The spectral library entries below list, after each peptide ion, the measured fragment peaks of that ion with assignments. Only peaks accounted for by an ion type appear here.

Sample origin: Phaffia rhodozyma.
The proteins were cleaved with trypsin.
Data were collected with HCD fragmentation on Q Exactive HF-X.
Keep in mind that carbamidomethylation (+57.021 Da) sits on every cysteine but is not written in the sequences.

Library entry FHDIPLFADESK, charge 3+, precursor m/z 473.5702
110.072	11	immonium H
120.081	100	immonium F
129.102	37	y1-H2O
130.086	8	y1-NH3
147.113	29	y1
216.134	4	y2-H2O
234.145	31	y2
257.138	4	a2
285.134	15	b2
305.653	9	b5(2+)
334.141	5	internal FAD
345.176	12	y3-H2O
348.663	8	y6(2+)
363.187	13	y3
366.177	6	internal HDI
382.151	5	b3-H2O
400.161	33	b3
478.214	23	y4
485.249	8	a4
513.245	61	b4
549.250	53	y5
610.296	23	b5
696.321	46	y6
723.383	19	b6
Reliability: 99%

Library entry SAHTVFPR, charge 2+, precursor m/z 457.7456
110.072	100	immonium H
120.081	18	immonium F
131.081	12	a2
141.066	8	b2-H2O
158.092	7	y1-NH3
159.076	9	b2
175.119	58	y1
255.145	15	y2-NH3
272.171	13	y2
278.125	15	b3-H2O
296.135	21	b3
369.706	70	y6-H2O(2+)
378.711	38	y6(2+)
405.224	8	y7-H2O(2+)
419.240	12	y3
448.740	15	p-H2O(2+)
518.309	33	y4
619.356	71	y5
756.412	10	y6
Reliability: 99%

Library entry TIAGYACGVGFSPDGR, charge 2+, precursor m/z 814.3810
120.081	7	immonium F
136.076	26	immonium Y
175.119	17	y1
187.144	100	a2
197.129	10	b2-H2O
215.139	46	b2
232.140	56	y2
268.165	5	b3-H2O
286.176	9	b3
292.128	18	internal AGY
325.186	6	b4-H2O
343.196	10	b4
363.166	11	internal AGYA
444.219	25	y4
488.249	8	b5-H2O
531.253	33	y5
559.283	9	b6-H2O
678.319	7	y6
735.341	76	y7
776.338	5	b8-H2O
834.409	11	y8
891.430	44	y9
1051.461	54	y10
1122.500	54	y11
1285.558	12	y12
1342.579	25	y13
1413.622	29	y14
Reliability: 99%

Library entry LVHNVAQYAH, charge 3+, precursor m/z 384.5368
110.071	67	immonium H
136.076	41	immonium Y
156.077	100	y1
185.165	20	a2
209.103	11	y2-H2O
227.113	31	y2
350.217	16	b3
351.177	13	internal VHN
363.165	8	internal AQY
390.177	19	y3
450.245	9	internal VHNV
464.261	26	b4
470.225	7	y8(2+)
500.222	9	y4-H2O
501.209	28	y4-NH3
518.237	8	y4
563.329	19	b5
589.272	7	y5
Reliability: 99%

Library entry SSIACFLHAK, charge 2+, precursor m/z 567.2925
110.071	86	immonium H
120.081	21	immonium F
129.102	46	y1-H2O
147.076	24	a2
147.113	23	y1
175.071	21	b2
201.123	28	y2-NH3
218.150	21	y2
270.145	48	b3-H2O
288.155	19	b3
341.179	10	b4-H2O
355.209	36	y3
423.718	13	y7(2+)
468.294	14	y4
615.359	22	y5
775.392	52	y6
846.428	100	y7
959.510	18	y8
Reliability: 99%